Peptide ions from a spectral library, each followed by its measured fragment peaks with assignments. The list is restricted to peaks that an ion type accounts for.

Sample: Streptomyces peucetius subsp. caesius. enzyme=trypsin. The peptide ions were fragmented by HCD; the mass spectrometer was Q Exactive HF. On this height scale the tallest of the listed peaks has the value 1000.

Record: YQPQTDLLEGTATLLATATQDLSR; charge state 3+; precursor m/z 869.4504
962.490 : 1000 (y9)
891.454 : 976 (y8)
292.129 : 847 (b2)
719.368 : 673 (y6)
1075.574 : 653 (y10)
790.405 : 630 (y7)
555.278 : 434 (int PQTDL)
442.194 : 388 (int PQTD)
375.235 : 337 (y3)
226.119 : 265 (int QP)
275.103 : 253 (b2-NH3)
618.320 : 241 (y5)
668.361 : 237 (int PQTDLL)
262.151 : 226 (y2)
944.478 : 218 (y9-H2O)
490.262 : 214 (y4)
327.167 : 172 (int PQT)
1188.661 : 150 (y11)
1289.707 : 137 (y12)
959.482 : 131 (b8)
846.392 : 122 (b7)
1057.569 : 122 (y10-H2O)
1400.672 : 121 (b13-H2O)
873.446 : 93 (y8-H2O)
1088.524 : 80 (b9)
215.140 : 73 (int TL)
1360.743 : 70 (y13)
199.182 : 64 (int LL-CO)
227.176 : 61 (int LL)
187.145 : 55 (int TL-CO)
1500.800 : 54 (y15-H2O)
601.298 : 53 (y5-NH3)
517.237 : 51 (b4)
Confidence: confident, 99%

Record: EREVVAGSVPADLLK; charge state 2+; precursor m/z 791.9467
1210.608 : 1000 (b12)
927.490 : 954 (b9)
284.125 : 940 (int PAD)
129.103 : 772 (y1-H2O)
147.113 : 676 (y1)
656.400 : 449 (y6)
828.422 : 438 (b8)
130.087 : 437 (y1-NH3)
899.502 : 407 (a9)
260.198 : 400 (y2)
1323.696 : 385 (b13)
373.283 : 304 (y3)
1436.784 : 293 (b14)
782.938 : 249 (precursor-H2O^2)
397.209 : 233 (int PADL)
488.309 : 155 (y4)
1408.791 : 145 (a14)
909.482 : 116 (b9-H2O)
810.404 : 112 (b8-H2O)
1095.585 : 108 (b11)
Confidence: confident, 98%

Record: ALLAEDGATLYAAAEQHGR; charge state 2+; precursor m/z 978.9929
1002.476 : 1000 (y9)
1216.612 : 725 (y11)
185.129 : 696 (b2)
839.415 : 542 (y8)
1344.679 : 531 (y13)
298.213 : 484 (b3)
1115.562 : 483 (y10)
1459.695 : 450 (y14)
768.374 : 410 (y7)
157.134 : 295 (a2)
497.255 : 287 (y4)
1588.744 : 276 (y15)
697.341 : 226 (y6)
314.170 : 193 (int LAE)
232.140 : 188 (y2)
1659.756 : 188 (y16)
1287.639 : 167 (y12)
369.198 : 156 (y3)
626.301 : 148 (y5)
215.139 : 144 (int TL)
201.087 : 144 (int AE)
175.119 : 116 (y1)
369.250 : 111 (b4)
824.413 : 103 (b9-H2O)
427.256 : 93 (int LLAE)
272.124 : 84 (int AAE)
429.198 : 73 (int LAED)
842.416 : 72 (b9)
316.115 : 71 (int AED)
Confidence: confident, 99%

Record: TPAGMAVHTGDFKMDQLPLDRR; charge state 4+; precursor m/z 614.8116
175.119 : 1000 (y1)
846.435 : 890 (y14^2)
260.106 : 633 (int AGM)
331.219 : 613 (y2)
171.113 : 581 (a2)
795.904 : 518 (y13^2)
449.266 : 458 (y7^2)
331.142 : 447 (int AGMA)
729.701 : 446 (y19^3)
709.885 : 437 (y11^2)
199.108 : 406 (b2)
572.298 : 333 (y9^2)
753.378 : 325 (y20^3)
914.951 : 314 (y15^2)
639.359 : 307 (y5-NH3)
226.118 : 306 (int PAG)
440.757 : 273 (y7-NH3^2)
589.545 : 256 (y21^4)
610.304 : 252 (y15^3)
1012.536 : 237 (y8)
767.397 : 233 (y12^2)
328.697 : 231 (y5^2)
327.171 : 182 (b4)
242.152 : 177 (a3)
527.263 : 175 (int PAGMAV)
Confidence: confident, 99%

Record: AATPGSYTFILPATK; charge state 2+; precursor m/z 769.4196
416.251 : 1000 (y4)
529.336 : 236 (y5)
248.162 : 224 (y2)
890.541 : 214 (y8)
155.082 : 208 (int PG)
129.103 : 196 (y1-H2O)
143.082 : 193 (b2)
789.484 : 193 (y7)
1197.655 : 192 (y11)
647.859 : 187 (y12^2)
242.113 : 171 (int PGS)
642.419 : 126 (y6)
1294.692 : 126 (y12)
244.132 : 123 (b3)
398.240 : 119 (y4-H2O)
270.145 : 117 (int ATP)
653.293 : 116 (int PGSYTF)
136.076 : 111 (imm Y)
115.087 : 108 (a2)
1140.627 : 106 (y10)
638.851 : 93 (y12-H2O^2)
199.109 : 88 (int TP)
147.113 : 86 (y1)
1053.593 : 83 (y9)
224.104 : 82 (int PGS-H2O)
319.199 : 81 (y3)
171.113 : 75 (int TP-CO)
405.180 : 73 (int PGSY)
173.093 : 67 (int AT)
130.087 : 67 (y1-NH3)
127.087 : 66 (int PG-CO)
169.097 : 63 (int PA)
120.081 : 62 (imm F)
362.208 : 58 (int TFI)
506.227 : 54 (int PGSYT)
511.324 : 52 (y5-H2O)
181.097 : 49 (int TP-H2O)
226.120 : 49 (b3-H2O)
227.174 : 47 (int IL)
230.150 : 46 (y2-H2O)
689.872 : 39 (y13-NH3^2)
199.181 : 38 (int IL-CO)
Confidence: confident, 99%